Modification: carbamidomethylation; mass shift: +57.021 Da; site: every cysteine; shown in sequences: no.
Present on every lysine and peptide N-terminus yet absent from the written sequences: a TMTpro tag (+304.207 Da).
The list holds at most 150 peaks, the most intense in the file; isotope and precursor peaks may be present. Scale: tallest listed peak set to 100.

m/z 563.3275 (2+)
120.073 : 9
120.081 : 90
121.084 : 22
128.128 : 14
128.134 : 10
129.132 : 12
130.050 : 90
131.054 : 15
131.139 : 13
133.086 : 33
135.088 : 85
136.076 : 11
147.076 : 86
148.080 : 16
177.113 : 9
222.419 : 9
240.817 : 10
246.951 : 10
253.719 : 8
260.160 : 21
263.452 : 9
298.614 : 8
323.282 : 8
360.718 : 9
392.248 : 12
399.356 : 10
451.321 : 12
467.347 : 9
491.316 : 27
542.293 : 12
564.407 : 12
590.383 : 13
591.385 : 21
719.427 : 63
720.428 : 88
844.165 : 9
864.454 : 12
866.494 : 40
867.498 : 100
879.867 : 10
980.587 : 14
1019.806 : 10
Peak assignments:
| m/z | ion |
|---|---|
| 120.081 | imm F |
| 147.076 | y1 |
| 719.427 | b4 |
| 866.494 | b5 |
| 491.316 | b2 |
| 121.084 | imm F+i |
| 260.160 | y2 |
| 148.080 | y1+i |
| 128.128 | reporter |
| 131.139 | reporter |
| 590.383 | b3 |
| 392.248 | b1 |
| 129.132 | reporter |
| 128.134 | reporter |
Top hit: SVVEFLQ 0.99
Elemental formula: C46[13C]7H85N9[15N]2O15; Theoretical neutral mass: 1124.6402 Da; Mass error: +0.2 ppm; Explained intensity: 41%; Bond coverage: 6 of 6; Measured neutral mass: 1124.640 Da; Specificity: one end was not made by the enzyme; Stretches of unproven order: none

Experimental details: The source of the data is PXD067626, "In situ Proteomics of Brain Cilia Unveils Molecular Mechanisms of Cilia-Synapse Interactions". The sample derives from Mus musculus. Experimental condition: extract: streptavidin-enriched biotinylated proteins; fraction: fraction 5. Digestion: trypsin. For these spectra the fragmentation method was HCD.